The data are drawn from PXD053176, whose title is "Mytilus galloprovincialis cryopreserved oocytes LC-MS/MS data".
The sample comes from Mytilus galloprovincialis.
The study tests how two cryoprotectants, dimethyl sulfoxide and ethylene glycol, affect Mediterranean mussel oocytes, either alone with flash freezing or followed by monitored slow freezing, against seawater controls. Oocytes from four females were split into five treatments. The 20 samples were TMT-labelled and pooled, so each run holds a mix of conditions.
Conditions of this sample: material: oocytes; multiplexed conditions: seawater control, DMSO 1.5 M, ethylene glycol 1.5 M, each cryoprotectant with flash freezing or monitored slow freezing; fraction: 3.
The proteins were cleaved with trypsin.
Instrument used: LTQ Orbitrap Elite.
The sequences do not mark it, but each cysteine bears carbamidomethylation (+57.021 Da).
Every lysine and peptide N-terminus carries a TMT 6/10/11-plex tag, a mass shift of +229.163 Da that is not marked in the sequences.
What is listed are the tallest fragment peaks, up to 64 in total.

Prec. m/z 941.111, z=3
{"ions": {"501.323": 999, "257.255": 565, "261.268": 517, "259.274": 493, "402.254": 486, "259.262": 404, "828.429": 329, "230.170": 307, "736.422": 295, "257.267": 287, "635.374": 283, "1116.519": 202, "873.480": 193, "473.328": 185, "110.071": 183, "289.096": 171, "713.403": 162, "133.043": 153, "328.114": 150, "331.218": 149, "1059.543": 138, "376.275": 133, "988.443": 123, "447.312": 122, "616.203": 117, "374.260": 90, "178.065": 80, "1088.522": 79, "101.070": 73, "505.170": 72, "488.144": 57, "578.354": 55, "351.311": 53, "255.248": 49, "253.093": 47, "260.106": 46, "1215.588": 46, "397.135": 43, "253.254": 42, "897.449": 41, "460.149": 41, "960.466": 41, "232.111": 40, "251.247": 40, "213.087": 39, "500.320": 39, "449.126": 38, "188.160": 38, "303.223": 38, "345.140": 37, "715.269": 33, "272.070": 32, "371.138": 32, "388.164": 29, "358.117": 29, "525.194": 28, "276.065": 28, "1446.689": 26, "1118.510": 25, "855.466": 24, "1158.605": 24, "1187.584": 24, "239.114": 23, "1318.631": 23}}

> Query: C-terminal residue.
Lysine (K)

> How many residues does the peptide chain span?
The peptide has 21 residues.

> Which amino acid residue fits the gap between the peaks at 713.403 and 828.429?
They sit 115.026 apart, and that matches aspartate (D) (residue mass 115.027).

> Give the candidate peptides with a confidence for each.
TAVPDDCQVCQCVADHTGMAK
Confidence: 0.99

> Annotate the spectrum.
501.323 b3 | 402.254 b2 | 828.429 b6 | 230.170 tag ion | 736.422 y5 | 635.374 y4 | 1116.519 b8 | 873.480 y6 | 473.328 a3 | 110.071 imm(H) | 289.096 int CQ | 713.403 b5 | 133.043 imm(C(cam)) | 328.114 int PDD | 331.218 b1 | 1059.543 y8 | 376.275 y1 | 447.312 y2 | 616.203 int PDDCQ | 374.260 a2 | 1088.522 a8 | 101.070 imm(Q) | 488.144 int PDDC | 578.354 y3 | 253.093 int DH | 260.106 int VC | 1215.588 b9 | 232.111 int VC-CO | 213.087 int PD | 449.126 int CQC | 303.223 a1 | 715.269 int PDDCQV | 388.164 int CQV | 276.065 int DC | 1446.689 y11 | 855.466 y6-H2O | 1158.605 y9 | 1187.584 a9 | 239.114 int HT | 1318.631 y10

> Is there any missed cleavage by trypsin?
Missed sites: 0.

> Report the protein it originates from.
VWFD domain-containing protein (MGAL_10B075027, A0A8B6DL53), residues 1551 to 1571.